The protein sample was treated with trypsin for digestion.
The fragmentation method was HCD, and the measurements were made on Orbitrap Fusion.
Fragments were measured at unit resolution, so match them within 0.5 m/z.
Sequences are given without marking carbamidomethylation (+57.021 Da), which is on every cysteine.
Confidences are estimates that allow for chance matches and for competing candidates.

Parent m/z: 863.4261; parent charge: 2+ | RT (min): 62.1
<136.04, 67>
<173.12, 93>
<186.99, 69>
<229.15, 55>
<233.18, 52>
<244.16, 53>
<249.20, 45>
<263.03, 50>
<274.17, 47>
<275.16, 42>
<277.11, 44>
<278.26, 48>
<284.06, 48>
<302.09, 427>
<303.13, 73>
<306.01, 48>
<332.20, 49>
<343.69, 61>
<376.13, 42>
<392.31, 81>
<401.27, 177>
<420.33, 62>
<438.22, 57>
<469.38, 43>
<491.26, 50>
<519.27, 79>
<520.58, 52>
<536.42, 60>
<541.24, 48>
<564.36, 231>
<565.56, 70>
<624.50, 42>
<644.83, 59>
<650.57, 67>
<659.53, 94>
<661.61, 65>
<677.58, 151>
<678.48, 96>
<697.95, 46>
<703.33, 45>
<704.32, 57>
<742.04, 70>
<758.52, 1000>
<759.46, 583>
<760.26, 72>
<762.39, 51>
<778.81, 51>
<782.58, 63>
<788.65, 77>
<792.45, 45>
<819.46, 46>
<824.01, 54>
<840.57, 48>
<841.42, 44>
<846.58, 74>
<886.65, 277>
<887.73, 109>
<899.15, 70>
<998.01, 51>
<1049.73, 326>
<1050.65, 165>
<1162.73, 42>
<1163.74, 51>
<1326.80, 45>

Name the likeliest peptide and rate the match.
DGEVYLYQPGGTVTAR (99%)

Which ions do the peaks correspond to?
661.61 is y7 | 758.52 is y8 | 886.65 is y9 | 1049.73 is y10 | 173.12 is b2 | 302.09 is b3 | 401.27 is b4 | 564.36 is b5 | 677.58 is b6 | 840.57 is b7 | 229.15 is y2-NH3 | 284.06 is b3-H2O | 659.53 is b6-H2O | 274.17 is a3 | 536.42 is a5 | 136.04 is imm. Y | 565.56 is b5 isotope | 759.46 is y8 isotope | 887.73 is y9 isotope | 1050.65 is y10 isotope

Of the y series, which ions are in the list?
y7, y8, y9 and y10.

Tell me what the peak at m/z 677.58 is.
m/z 677.58, ion b6, the first 6 residues (DGEVYL), charge 1+.